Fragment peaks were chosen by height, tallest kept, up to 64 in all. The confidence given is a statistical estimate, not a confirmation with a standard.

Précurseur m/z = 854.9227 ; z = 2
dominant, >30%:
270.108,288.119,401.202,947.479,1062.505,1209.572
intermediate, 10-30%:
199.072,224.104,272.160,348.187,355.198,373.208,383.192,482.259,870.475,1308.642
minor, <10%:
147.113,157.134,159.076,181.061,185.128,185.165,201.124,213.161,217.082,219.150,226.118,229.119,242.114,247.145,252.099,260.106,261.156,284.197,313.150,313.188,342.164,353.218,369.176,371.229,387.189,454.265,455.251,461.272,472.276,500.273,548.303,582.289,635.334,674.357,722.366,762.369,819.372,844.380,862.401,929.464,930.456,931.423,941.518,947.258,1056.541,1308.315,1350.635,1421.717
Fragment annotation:
947.48	y9
1209.57	y11
288.12	b3
401.20	b4
270.11	b3-H2O
1062.51	y10
1308.64	y12
383.19	b4-H2O
373.21	a4
348.19	y3
199.07	b2-H2O
482.26	b5-H2O
272.16	SAL internal
500.27	b5
722.37	y7
930.46	y9-NH3
472.28	a5
185.13	AL internal
226.12	PQ internal
548.30	y5
213.16	LV internal
185.17	LV-CO internal
461.27	y4
635.33	y6
929.46	y9-H2O
147.11	y1
371.23	SALV internal
201.12	SI internal
284.20	ALV internal
217.08	b2
157.13	AL-CO internal
159.08	SA internal
1421.72	y13
261.16	y2
313.15	PQS internal
219.15	VF-CO internal
247.15	VF internal
762.37	b7
Candidates: {"ESALVFDPQSSSISNK": "firm"}
Molecular formula: C73H117N19O28; Calculated mass: 1707.8315 Da; Mass error: -0.4 ppm; Bond coverage: 13 of 15; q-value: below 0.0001; Organism: Rattus norvegicus; Precursor neutral mass: 1707.831 Da
Probably co-isolated: MGAVFM[+15.9949]DAPVSGGVGAAR (2+), giving b3 260.11, y8 674.36, y10 870.48, y11 941.52, y12 1056.54

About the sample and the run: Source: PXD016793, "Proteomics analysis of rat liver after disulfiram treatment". Source species: Rattus norvegicus. Experimental condition: strain: Sprague-Dawley; material: liver; treatment: disulfiram; dose: 100 mg/kg body weight; medium: standard diet; time: 12 weeks. Digestion was done with trypsin. Tandem mass spectra were obtained on Q Exactive by means of HCD fragmentation.